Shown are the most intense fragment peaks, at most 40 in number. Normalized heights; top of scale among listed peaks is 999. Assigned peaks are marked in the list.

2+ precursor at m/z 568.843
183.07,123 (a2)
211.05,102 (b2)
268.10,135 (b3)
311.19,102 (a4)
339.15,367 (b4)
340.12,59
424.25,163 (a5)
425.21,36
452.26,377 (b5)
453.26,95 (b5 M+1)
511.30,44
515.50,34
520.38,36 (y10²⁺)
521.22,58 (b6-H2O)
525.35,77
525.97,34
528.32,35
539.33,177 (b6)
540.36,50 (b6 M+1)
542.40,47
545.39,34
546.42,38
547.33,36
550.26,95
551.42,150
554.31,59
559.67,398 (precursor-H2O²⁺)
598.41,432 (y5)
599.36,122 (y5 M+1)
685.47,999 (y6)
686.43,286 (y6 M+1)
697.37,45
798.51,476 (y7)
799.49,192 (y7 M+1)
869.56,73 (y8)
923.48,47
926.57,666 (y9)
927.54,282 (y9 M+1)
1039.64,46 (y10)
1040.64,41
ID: PLGAISPVLNR, 0.99
Modifications: none
Molecular formula: C51H89N15O14
Calculated monoisotopic mass: 1135.6713 Da
Share of listed intensity explained: 86%
Backbone bonds with an ion: 6 of 10
Taxon: Mus musculus
Residues the ladder does not order: P7-R11

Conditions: The sample was sourced from Mus musculus. The sample: strain: Neuro2A; material: cells; extract: FLAG immunoprecipitate. Enzyme used for proteolysis: trypsin. For these measurements the instrument was LTQ Orbitrap. MS2 resolution: low (0.5 m/z tolerance).